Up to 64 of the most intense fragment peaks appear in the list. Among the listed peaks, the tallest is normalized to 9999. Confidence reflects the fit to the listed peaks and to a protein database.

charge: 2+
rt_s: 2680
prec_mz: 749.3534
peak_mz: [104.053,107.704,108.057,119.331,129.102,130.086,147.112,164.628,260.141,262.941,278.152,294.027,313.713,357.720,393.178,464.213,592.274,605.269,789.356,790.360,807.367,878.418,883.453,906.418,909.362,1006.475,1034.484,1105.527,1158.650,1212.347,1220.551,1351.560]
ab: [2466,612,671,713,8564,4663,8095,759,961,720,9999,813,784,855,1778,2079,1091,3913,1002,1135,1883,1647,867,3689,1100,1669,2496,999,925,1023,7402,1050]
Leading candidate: [Carbamidomethyl]-RFEDTTVQADMK
Confidence in the match: leaning
Neutral mass: 1496.692 Da
Explained peaks: {"104.053": "M immonium", "129.102": "y1-H2O", "130.086": "y1-NH3", "147.112": "y1", "260.141": "y2-H2O", "278.152": "y2", "393.178": "y3", "464.213": "y4", "592.274": "y5", "605.269": "b4", "789.356": "b6-H2O", "807.367": "b6", "906.418": "b7", "1034.484": "b8", "1105.527": "b9", "1220.551": "b10"}

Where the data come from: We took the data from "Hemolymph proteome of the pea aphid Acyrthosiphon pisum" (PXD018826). Species of origin: Acyrthosiphon pisum. Sample conditions: strain: LL01; material: hemolymph; extract: hemolymph supernatant, 2D gel spot, trypsin digest; fraction: 2D gel spot 7. Cleavage enzyme: trypsin. The experiment used Q Exactive as its mass spectrometer.